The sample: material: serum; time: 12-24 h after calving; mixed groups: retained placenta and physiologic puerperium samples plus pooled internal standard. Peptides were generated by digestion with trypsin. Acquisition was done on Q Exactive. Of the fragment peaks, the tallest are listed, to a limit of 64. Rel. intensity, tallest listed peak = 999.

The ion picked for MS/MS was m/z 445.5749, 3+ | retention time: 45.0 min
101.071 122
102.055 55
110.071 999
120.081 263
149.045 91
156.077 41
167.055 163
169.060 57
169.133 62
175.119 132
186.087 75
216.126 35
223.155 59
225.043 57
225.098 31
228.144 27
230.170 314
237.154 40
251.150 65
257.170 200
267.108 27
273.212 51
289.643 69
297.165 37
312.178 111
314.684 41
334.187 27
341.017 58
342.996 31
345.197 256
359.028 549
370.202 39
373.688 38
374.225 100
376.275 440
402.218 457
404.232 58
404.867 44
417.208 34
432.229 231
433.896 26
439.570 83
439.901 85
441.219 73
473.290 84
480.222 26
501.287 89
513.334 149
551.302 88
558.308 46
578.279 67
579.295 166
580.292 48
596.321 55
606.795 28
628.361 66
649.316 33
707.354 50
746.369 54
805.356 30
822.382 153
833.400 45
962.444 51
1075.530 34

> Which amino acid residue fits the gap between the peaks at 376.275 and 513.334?
That is a gap of 137.059, so it matches histidine (H) (residue mass 137.059).

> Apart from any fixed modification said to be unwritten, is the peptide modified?
Yes; a TMT 6/10/11-plex tag on the N-terminus and a TMT 6/10/11-plex tag on K7.

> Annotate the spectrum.
110.07 -> imm(H); 376.28 -> y1; 230.17 -> cleaved tag; 120.08 -> imm(F); 345.20 -> b1; 432.23 -> b2; 257.17 -> y2(2+); 579.30 -> b3; 822.38 -> b5; 513.33 -> y2; 101.07 -> imm(Q); 551.30 -> a3; 439.90 -> p-NH3(3+); 439.57 -> p-H2O(3+); 628.36 -> y3; 404.23 -> a2; 707.35 -> b4; 314.68 -> y3(2+); 370.20 -> y4-NH3(2+); 805.36 -> b5-NH3; 480.22 -> b6(2+)

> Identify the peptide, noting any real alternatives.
{"(tmt)-DSFQDHK(tmt)": 0.99}
Probably co-isolated: (tmt)-DGVGQEPVHLESPAHEHR [z=5] - 175.12 -> y1; 312.18 -> y2; 402.22 -> b2; 441.22 -> y3; 501.29 -> b3; 558.31 -> b4; 578.28 -> y4; 649.32 -> y5; 746.37 -> y6; 833.40 -> y7; 962.44 -> y8; 1075.53 -> y9